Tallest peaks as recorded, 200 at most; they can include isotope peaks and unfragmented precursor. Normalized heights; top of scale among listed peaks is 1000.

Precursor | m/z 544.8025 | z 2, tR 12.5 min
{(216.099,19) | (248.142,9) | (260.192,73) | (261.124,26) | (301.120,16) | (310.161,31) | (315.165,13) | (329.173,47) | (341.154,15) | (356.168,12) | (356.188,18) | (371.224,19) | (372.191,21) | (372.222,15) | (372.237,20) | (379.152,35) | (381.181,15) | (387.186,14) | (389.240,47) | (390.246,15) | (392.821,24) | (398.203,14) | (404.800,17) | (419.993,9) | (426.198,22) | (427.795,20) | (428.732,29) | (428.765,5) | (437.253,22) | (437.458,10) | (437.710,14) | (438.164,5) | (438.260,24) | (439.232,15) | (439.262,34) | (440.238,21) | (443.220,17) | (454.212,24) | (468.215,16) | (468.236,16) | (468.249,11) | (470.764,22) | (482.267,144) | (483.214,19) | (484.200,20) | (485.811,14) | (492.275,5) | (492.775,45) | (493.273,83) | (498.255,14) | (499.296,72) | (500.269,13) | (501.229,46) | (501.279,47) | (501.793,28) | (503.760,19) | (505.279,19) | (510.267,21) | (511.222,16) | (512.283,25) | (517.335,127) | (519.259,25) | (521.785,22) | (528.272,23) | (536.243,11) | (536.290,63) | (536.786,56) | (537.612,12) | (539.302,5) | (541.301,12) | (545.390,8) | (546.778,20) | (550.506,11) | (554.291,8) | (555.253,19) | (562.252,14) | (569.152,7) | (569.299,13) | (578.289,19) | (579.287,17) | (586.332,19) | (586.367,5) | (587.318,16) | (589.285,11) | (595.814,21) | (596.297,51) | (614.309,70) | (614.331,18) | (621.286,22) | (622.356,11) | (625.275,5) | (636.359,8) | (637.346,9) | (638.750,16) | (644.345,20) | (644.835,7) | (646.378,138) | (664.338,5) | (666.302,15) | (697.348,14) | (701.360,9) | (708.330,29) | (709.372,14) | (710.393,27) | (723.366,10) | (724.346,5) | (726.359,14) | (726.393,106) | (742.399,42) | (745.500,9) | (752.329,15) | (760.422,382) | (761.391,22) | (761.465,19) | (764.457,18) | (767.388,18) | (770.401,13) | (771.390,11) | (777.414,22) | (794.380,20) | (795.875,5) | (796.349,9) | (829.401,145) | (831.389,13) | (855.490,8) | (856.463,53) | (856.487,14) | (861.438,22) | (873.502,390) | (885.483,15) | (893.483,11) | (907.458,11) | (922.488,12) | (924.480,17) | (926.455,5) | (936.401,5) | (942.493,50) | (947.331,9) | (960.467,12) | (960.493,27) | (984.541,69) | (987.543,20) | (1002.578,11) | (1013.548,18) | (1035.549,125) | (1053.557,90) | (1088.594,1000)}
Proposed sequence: SQLNEKELK - secure, 99%
PTMs: none | Mass error: +2.9 ppm | Share of listed intensity explained: 52% | Backbone bonds with an ion: 8 of 8
Fragment annotation: 216.099 [b2], 260.192 [y2], 371.224 [y3-18], 387.186 [int(EKE)], 389.240 [y3], 390.246 [y3 13C], 426.198 [b4-17], 437.253 [y7(2+)], 443.220 [b4], 492.275 [y8-18(2+)], 492.775 [y8-17(2+)], 500.269 [int(EKEL)], 501.229 [int(NEKE)], 501.279 [y8(2+)], 517.335 [y4], 536.290 [prec-17(2+)], 646.378 [y5], 742.399 [y6-18], 760.422 [y6], 829.401 [b7], 855.490 [y7-18], 856.487 [y7-17], 873.502 [y7], 924.480 [b8-18], 942.493 [b8], 984.541 [y8-17], 1088.594 [prec]

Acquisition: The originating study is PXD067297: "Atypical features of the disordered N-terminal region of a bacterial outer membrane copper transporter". Sample from Caulobacter vibrioides NA1000. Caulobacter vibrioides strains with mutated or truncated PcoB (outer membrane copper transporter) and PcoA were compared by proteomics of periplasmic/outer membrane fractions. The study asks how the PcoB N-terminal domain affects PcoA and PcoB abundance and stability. The digest was prepared with trypsin. Data were collected on timsTOF Pro.